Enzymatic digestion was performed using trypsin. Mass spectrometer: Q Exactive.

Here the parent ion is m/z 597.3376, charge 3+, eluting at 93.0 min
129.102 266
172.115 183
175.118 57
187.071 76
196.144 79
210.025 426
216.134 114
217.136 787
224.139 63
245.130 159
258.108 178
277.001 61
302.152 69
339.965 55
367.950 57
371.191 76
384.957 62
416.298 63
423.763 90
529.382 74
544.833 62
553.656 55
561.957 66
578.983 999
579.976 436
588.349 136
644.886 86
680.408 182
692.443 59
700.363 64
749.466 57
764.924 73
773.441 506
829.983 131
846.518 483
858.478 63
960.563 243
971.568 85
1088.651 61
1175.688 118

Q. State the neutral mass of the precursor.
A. 1788.991 Da [(m/z − 1.00728) × 3].

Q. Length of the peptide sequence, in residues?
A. 16 residues in total.

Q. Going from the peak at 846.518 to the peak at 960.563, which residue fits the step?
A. The separation is 114.045, consistent with asparagine (N) at residue mass 114.043.

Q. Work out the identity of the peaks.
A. y1+ (175.118) | y3+ (416.298) | y4+ (529.382) | y5+ (692.443) | y6+ (749.466) | y7+ (846.518) | y7++ (423.763) | y8+ (960.563) | y9+ (1088.651) | y9++ (544.833) | y10+ (1175.688) | y10++ (588.349) | y11++ (644.886) | y12++ (680.408) | y14++ (773.441) | y15++ (829.983) | y15+++ (553.656) | b2+ (245.130) | b3+ (302.152) | y14-NH3++ (764.924) | a2+ (217.136) | internal GE (187.071) | internal SK (216.134) | internal GEA (258.108) | internal LGEA (371.191)

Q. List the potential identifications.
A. MLGEALSKNPGYIKLR
Probability: 0.99